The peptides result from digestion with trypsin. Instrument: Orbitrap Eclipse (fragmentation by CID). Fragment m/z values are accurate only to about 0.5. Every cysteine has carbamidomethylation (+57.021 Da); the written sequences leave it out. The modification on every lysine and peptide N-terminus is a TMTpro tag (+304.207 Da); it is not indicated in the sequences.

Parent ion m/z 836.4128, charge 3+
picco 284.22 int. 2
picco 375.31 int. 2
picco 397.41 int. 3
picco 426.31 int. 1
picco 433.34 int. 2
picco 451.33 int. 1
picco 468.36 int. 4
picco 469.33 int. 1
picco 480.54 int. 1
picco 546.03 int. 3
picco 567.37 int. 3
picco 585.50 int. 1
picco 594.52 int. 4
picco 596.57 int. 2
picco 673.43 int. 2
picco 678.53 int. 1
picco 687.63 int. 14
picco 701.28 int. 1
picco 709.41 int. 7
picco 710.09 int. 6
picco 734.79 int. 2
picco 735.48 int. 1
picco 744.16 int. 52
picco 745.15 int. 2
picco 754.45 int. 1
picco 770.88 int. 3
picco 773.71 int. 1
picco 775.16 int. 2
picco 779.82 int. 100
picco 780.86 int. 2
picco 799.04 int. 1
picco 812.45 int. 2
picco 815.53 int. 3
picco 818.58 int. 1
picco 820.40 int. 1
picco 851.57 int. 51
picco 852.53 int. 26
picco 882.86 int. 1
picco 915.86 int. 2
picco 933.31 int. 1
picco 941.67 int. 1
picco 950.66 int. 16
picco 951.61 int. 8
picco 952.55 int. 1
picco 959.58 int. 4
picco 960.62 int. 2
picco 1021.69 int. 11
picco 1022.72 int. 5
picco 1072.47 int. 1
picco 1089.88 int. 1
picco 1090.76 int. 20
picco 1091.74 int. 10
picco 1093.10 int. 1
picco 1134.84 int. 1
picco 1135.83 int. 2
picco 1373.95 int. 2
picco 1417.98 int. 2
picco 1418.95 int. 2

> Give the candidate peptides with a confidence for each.
#1 QYFSEMPWLAVPYTDEAR (secure)

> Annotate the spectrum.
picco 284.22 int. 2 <none>
picco 375.31 int. 2 <none>
picco 397.41 int. 3 <none>
picco 426.31 int. 1 <none>
picco 433.34 int. 2 <none>
picco 451.33 int. 1 <none>
picco 468.36 int. 4 <none>
picco 469.33 int. 1 <none>
picco 480.54 int. 1 <none>
picco 546.03 int. 3 <b6++>
picco 567.37 int. 3 <none>
picco 585.50 int. 1 <none>
picco 594.52 int. 4 <b7++>
picco 596.57 int. 2 <none>
picco 673.43 int. 2 <none>
picco 678.53 int. 1 <none>
picco 687.63 int. 14 <b8++>
picco 701.28 int. 1 <none>
picco 709.41 int. 7 <y12++>
picco 710.09 int. 6 <none>
picco 734.79 int. 2 <none>
picco 735.48 int. 1 <none>
picco 744.16 int. 52 <b9++>
picco 745.15 int. 2 <none>
picco 754.45 int. 1 <none>
picco 770.88 int. 3 <none>
picco 773.71 int. 1 <none>
picco 775.16 int. 2 <none>
picco 779.82 int. 100 <b10++>
picco 780.86 int. 2 <none>
picco 799.04 int. 1 <none>
picco 812.45 int. 2 <none>
picco 815.53 int. 3 <none>
picco 818.58 int. 1 <none>
picco 820.40 int. 1 <none>
picco 851.57 int. 51 <y7>
picco 852.53 int. 26 <y7 iso1>
picco 882.86 int. 1 <none>
picco 915.86 int. 2 <none>
picco 933.31 int. 1 <none>
picco 941.67 int. 1 <none>
picco 950.66 int. 16 <y8>
picco 951.61 int. 8 <y8 iso1>
picco 952.55 int. 1 <none>
picco 959.58 int. 4 <b5>
picco 960.62 int. 2 <b5 iso1>
picco 1021.69 int. 11 <y9>
picco 1022.72 int. 5 <y9 iso1>
picco 1072.47 int. 1 <none>
picco 1089.88 int. 1 <none>
picco 1090.76 int. 20 <b6>
picco 1091.74 int. 10 <b6 iso1>
picco 1093.10 int. 1 <none>
picco 1134.84 int. 1 <none>
picco 1135.83 int. 2 <none>
picco 1373.95 int. 2 <none>
picco 1417.98 int. 2 <none>
picco 1418.95 int. 2 <none>

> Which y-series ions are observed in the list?
y7, y8, y9 and y12.

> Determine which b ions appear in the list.
b5, b6, b7, b8, b9 and b10.

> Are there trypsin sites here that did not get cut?
None present.